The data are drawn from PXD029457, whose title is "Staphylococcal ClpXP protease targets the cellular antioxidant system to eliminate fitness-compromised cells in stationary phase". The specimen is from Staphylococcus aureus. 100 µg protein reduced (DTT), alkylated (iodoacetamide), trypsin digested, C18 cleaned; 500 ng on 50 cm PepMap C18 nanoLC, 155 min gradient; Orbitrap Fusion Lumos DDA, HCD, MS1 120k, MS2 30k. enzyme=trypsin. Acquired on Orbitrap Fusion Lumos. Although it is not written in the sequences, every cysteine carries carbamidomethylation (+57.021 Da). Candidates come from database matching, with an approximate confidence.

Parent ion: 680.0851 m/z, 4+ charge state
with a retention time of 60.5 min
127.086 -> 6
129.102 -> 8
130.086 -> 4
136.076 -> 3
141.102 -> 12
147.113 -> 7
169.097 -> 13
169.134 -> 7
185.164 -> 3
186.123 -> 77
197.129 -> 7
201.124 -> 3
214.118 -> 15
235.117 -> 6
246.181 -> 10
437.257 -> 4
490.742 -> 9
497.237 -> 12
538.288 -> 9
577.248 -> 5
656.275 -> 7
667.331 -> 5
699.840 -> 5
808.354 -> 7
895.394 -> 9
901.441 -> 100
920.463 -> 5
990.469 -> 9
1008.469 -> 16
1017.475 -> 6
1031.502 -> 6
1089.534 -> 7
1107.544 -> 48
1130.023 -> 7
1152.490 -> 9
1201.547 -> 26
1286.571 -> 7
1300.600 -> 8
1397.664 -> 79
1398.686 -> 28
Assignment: NVGGDNVDIHSIVPVGQDPHEYEVK 90%
Formula: C118H181N33O41; Share of listed intensity explained: 65%; Backbone bonds with an ion: 10 of 24; Order taken from the database: N1-V2, G3-V7, D8-V13, G16-D18, P19-H20, Y22-E23
Annotated peaks: {"129.102": "y1-H2O", "130.086": "y1-NH3", "136.076": "imm. Y", "147.113": "y1", "169.134": "int VP-CO", "186.123": "a2", "197.129": "int VP", "201.124": "int SI", "214.118": "b2", "235.117": "int PH", "246.181": "y2", "497.237": "int PVGQD", "538.288": "y4", "667.331": "y5", "901.441": "y7", "1017.475": "b20-NH3^2", "1031.502": "y18^2", "1201.547": "y10", "1300.600": "y11", "1397.664": "y12"}